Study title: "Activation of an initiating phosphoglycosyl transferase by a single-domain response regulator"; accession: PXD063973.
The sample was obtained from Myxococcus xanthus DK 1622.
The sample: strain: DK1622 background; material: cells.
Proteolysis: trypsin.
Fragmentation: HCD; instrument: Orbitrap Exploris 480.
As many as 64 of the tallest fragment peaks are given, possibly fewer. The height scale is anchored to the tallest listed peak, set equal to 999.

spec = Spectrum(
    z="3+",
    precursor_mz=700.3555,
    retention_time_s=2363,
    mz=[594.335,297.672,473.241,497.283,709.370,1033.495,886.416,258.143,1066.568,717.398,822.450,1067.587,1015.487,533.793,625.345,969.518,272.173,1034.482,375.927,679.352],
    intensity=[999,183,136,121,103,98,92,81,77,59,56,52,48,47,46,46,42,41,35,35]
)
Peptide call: SLGLGDVEDFPFLDPPQPR
Est. probability: 99%
Mods: none; Calculated monoisotopic mass: 2098.0371 Da; Error: +3.6 ppm; Intensity explained: 89%; Backbone bonds with an ion: 9 of 18; Organism: Myxococcus xanthus; Residues the ladder does not order: S1-G3, L4-D9, P16-Q17, P18-R19
Interpreted peaks: 594.335 = y5 | 297.672 = y5++ | 473.241 = int. PFLD | 497.283 = y4 | 709.370 = y6 | 1033.495 = b10 | 886.416 = b9 | 258.143 = b3 | 1066.568 = y9 | 822.450 = y7 | 1015.487 = b10-H2O | 533.793 = y9++ | 969.518 = y8 | 272.173 = y2